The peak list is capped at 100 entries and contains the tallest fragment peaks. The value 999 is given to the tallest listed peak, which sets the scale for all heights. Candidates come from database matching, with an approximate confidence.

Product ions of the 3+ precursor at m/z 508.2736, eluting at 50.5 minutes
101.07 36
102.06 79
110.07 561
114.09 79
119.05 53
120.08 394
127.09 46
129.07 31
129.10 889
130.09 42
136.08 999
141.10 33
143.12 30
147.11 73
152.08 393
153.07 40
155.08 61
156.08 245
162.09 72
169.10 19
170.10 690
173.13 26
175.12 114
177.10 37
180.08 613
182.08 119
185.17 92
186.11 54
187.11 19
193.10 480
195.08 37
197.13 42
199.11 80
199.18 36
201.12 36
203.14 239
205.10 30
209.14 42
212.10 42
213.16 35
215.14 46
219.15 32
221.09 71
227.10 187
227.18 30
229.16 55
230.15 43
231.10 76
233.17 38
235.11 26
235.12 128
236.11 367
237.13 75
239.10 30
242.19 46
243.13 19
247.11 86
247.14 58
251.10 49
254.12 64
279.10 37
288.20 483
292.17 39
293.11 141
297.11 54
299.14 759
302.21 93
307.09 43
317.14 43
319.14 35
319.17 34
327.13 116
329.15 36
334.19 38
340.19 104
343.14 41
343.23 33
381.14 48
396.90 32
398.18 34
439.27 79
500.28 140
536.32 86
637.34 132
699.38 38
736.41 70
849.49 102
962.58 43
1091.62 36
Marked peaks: 175.12 y1+ +R, 288.20 y2+ +L, 500.28 y4+ +PD, 637.34 y5+ +H, 319.17 y5++, 736.41 y6+ +V, 849.49 y7+ +L, 962.58 y8+ +I, 1091.62 y9+ +E, 396.90 y10+++ +P, 221.09 b2+ +GY, 193.10 a2+, 334.19 VHP internal, 340.19 PEI internal, 102.06 Imm-E, 110.07 Imm-H, 136.08 Imm-Y
Interpretation: GYNPEILVHPDLR
Confidence in the match: 0.99
Modified residues: none
Source protein: Nuclear factor NF-kappa-B p105 subunit (NFKB1, F6TME6)
Measured neutral mass: 1521.799 Da

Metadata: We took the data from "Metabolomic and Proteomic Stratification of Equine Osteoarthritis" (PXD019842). Species: Equus caballus. Conditions of this sample: material: synovial fluid; extract: ProteoMiner depleted. Protein cleavage by trypsin. The experiment used Q Exactive as its mass spectrometer.